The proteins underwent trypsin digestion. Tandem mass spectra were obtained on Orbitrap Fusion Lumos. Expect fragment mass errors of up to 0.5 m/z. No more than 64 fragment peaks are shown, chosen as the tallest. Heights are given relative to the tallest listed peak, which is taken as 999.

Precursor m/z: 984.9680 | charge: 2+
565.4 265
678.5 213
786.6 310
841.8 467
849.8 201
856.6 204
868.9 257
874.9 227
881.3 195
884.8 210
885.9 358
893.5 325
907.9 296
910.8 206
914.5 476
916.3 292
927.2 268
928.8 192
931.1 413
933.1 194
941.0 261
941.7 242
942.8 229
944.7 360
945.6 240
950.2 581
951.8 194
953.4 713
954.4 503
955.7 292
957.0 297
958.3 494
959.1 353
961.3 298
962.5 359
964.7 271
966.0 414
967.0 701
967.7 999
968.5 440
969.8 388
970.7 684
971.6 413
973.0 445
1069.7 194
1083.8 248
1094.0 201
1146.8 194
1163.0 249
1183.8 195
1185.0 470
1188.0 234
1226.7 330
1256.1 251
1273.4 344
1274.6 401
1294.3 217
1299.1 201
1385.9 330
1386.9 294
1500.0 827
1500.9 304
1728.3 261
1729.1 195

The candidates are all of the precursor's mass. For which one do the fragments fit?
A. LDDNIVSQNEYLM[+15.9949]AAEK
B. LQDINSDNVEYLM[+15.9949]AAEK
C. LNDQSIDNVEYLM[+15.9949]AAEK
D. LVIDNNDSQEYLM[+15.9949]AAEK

Option B, LQDINSDNVEYLM[+15.9949]AAEK.

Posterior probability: 0.99
Ions assigned:
y5	565.4
y6	678.5
y7	841.8
y8	970.7
y9	1069.7
y10	1183.8
y11	1299.1
y12	1385.9
y13	1500.0
y16++	928.8
b7	786.6
y8 isotope	971.6
y13 isotope	1500.9